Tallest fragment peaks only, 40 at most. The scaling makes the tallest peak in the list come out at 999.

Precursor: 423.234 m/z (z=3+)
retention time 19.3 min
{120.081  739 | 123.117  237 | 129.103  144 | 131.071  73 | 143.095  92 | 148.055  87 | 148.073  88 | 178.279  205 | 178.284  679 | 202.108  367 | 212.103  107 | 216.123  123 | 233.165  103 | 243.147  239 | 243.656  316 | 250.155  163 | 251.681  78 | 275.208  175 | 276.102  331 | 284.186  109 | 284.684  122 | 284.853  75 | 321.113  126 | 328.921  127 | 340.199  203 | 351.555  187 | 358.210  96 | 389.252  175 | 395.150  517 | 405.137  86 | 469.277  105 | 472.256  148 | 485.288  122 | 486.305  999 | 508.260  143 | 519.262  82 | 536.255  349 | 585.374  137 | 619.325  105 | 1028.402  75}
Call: M[Oxidation]QFIFVPNKK
Estimated probability: 0.99
Mods: oxidation on M1 | Chemical formula: C60H94N14O14S | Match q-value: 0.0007
Peak labels:
* 275.21 = y2
* 389.25 = y3
* 486.31 = y4
* 243.66 = y4²⁺
* 585.37 = y5
* 276.10 = b2
* 536.26 = b4
* 129.10 = y1-H2O
* 469.28 = y4-NH3
* 358.21 = y6-NH3²⁺
* 212.10 = b2-CH4SO
* 472.26 = b4-CH4SO
* 619.33 = b5-CH4SO
* 508.26 = a4
* 243.15 = NK internal
* 340.20 = PNK internal
* 120.08 = immonium F

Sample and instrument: Crosslinking mass spectrometry was used to probe how binding of the delta subunit and HelD reshapes Bacillus subtilis RNA polymerase. RNAP purified from a helD/rpoE deletion strain was assembled alone, with delta, with HelD, or with both. Each complex was crosslinked with sulfo-SDA and analysed unfractionated and as size-exclusion fractions enriched for crosslinked peptides. Proteins were subjected to digestion with trypsin. Data acquired on Orbitrap Fusion Lumos.